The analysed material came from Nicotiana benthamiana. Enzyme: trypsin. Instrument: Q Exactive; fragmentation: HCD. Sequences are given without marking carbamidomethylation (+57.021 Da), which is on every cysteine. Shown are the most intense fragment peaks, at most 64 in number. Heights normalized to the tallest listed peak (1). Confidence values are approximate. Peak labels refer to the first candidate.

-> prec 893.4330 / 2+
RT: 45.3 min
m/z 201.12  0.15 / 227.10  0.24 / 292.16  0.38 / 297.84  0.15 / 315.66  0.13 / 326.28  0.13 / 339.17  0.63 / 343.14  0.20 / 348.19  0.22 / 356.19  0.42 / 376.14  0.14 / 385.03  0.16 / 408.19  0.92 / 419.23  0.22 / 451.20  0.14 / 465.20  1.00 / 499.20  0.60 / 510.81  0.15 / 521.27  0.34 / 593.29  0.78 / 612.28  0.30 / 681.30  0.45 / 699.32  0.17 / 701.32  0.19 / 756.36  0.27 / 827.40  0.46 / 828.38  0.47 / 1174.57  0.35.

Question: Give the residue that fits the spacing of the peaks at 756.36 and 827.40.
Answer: Difference 71.04, in line with alanine (A) (residue mass 71.04).

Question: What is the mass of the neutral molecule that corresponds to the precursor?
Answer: (m/z − 1.00728) × 2 = 1784.851 Da.

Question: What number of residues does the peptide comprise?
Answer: It has 15 residues.

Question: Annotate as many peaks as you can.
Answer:
int IS: 201.12
int PE: 227.10
int YK: 292.16
b3: 339.17
int ISF: 348.19
int SFIA: 419.23
y4: 465.20
b4: 499.20
y5: 593.29
b5: 612.28
b6-H2O: 681.30
b6: 699.32
y6: 756.36
y7: 827.40
y10: 1174.57

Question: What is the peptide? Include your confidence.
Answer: [Gln->pyro-Glu]-QVQCISFIAYKPEGY
Estimated confidence: 0.99
Also possible: none

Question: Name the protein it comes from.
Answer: Ribulose bisphosphate carboxylase small subunit, chloroplastic 1 (RBCS1, P69250, Nicotiana sylvestris), residues 166 to 180 (shared; other genes: 11).

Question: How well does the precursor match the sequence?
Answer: The m/z calculates to 893.4295, so the error is +4.0 ppm.

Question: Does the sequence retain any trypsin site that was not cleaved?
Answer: It has none.